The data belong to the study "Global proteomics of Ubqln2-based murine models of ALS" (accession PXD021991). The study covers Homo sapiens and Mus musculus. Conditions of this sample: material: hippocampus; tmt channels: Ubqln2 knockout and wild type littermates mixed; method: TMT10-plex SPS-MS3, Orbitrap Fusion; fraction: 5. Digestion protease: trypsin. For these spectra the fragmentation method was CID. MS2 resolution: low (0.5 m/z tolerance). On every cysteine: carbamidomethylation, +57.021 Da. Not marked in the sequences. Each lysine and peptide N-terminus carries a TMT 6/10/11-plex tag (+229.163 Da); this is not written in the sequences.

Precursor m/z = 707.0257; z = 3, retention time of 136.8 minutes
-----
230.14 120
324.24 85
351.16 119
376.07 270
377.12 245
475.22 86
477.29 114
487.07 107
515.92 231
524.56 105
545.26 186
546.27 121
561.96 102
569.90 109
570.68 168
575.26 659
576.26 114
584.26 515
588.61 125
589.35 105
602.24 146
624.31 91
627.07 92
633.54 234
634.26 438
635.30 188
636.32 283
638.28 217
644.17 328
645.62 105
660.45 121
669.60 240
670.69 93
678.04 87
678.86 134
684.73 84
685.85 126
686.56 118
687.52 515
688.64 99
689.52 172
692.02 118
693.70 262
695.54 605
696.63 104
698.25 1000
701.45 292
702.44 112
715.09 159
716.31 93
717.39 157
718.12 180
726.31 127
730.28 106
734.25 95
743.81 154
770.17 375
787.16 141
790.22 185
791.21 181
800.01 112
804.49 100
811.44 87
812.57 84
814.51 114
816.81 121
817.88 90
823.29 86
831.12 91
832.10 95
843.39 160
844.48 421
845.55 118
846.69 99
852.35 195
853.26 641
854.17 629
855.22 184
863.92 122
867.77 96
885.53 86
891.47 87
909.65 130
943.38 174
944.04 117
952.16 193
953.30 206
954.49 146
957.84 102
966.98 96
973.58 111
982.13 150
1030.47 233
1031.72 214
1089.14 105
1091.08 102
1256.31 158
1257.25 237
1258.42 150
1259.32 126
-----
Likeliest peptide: VSSVLEVSHVFCCPNR 99%
Modifications: only the fixed ones; Molecular formula: C88[13C]4H148N25[15N]O27S2; Bonds covered: 7 of 15; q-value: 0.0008
Fragment ions: 475.22 is a3, 515.92 is b8^2, 545.26 is y8^2, 575.26 is b9-18^2, 584.26 is b9^2, 588.61 is y9^2, 602.24 is b4, 634.26 is b10^2, 638.28 is y10^2, 844.48 is b6, 845.55 is b6 13C, 852.35 is y14^2, 853.26 is y6, 943.38 is b7, 952.16 is y7, 1030.47 is b8